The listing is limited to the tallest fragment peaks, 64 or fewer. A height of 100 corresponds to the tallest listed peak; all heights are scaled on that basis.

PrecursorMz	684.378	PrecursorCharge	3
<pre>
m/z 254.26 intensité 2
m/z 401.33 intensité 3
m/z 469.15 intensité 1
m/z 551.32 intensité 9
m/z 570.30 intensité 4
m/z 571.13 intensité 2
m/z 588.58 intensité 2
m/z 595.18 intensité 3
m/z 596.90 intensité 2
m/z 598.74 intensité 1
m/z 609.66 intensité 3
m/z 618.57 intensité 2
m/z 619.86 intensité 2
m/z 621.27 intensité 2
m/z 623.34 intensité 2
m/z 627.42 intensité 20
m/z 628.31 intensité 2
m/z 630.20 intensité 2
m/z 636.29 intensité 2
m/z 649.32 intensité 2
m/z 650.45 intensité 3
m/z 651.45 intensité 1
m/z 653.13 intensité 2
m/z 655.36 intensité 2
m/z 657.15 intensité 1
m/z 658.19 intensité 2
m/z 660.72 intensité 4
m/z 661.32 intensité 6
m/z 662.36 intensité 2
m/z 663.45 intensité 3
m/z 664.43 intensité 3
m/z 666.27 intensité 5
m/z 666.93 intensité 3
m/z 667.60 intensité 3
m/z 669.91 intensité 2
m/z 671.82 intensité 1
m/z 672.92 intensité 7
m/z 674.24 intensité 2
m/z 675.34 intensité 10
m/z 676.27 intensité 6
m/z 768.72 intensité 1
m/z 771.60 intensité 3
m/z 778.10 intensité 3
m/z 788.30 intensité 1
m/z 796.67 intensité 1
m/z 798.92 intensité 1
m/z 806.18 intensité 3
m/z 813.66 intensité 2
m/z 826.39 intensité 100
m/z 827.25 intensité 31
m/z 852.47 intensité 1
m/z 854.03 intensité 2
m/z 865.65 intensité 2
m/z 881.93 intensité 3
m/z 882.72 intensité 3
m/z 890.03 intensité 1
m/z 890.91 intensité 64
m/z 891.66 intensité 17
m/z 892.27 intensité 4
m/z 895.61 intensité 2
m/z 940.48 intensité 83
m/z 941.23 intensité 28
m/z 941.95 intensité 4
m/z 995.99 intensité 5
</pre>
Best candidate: ATVEPTEIILNVGFSHPVK
Confidence: good
Modifications: none; Chemical formula: C94H151N23O28; Calculated mass: 2050.1099 Da; Precursor neutral mass: 2050.112 Da; Residues the ladder does not order: A1-T2, P5-V12, G13-K19
Fragment ions: 401.33 is b4+ | 551.32 is y15+++ | 627.42 is y17+++ | 771.60 is y7+ | 826.39 is y15++ | 890.91 is y16++ | 940.48 is y17++

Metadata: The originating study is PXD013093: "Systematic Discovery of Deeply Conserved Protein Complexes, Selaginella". Sample species: Selaginella moellendorffii. The sample: run type: fraction series; material: green tissue; extract: native protein extract, size exclusion chromatography; fraction: SEC fraction 04. Digestion of the proteins employed trypsin. Instrument used: Orbitrap Fusion Lumos. MS2 resolution: low (0.5 m/z tolerance).